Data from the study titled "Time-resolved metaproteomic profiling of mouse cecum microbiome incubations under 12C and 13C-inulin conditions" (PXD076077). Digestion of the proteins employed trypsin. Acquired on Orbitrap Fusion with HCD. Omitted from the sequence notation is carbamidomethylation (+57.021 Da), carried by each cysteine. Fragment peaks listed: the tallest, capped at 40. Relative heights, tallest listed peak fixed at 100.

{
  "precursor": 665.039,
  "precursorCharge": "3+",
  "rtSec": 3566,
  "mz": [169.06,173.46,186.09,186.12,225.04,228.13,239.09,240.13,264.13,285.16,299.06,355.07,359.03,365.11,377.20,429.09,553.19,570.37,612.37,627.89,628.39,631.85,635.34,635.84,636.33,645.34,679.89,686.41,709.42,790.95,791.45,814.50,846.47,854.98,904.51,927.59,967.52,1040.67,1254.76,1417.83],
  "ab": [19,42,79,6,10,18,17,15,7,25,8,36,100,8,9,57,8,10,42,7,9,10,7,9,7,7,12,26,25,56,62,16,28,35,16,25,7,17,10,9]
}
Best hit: ANVQYYDVILKPVITEK
Certainty: 99%
Monoisotopic mass: 1992.0932 Da; Matched intensity: 55%; Backbone bonds with an ion: 11 of 16
Ions assigned: 377.20 y3 | 686.41 y6 | 814.50 y7 | 927.59 y8 | 1040.67 y9 | 570.37 y10++ | 1254.76 y11 | 627.89 y11++ | 1417.83 y12 | 709.42 y12++ | 790.95 y13++ | 854.98 y14++ | 904.51 y15++ | 186.09 b2 | 285.16 b3 | 846.47 y14-NH3++ | 169.06 b2-NH3 | 228.13 internal VQ | 628.39 y11++ iso1 | 791.45 y13++ iso1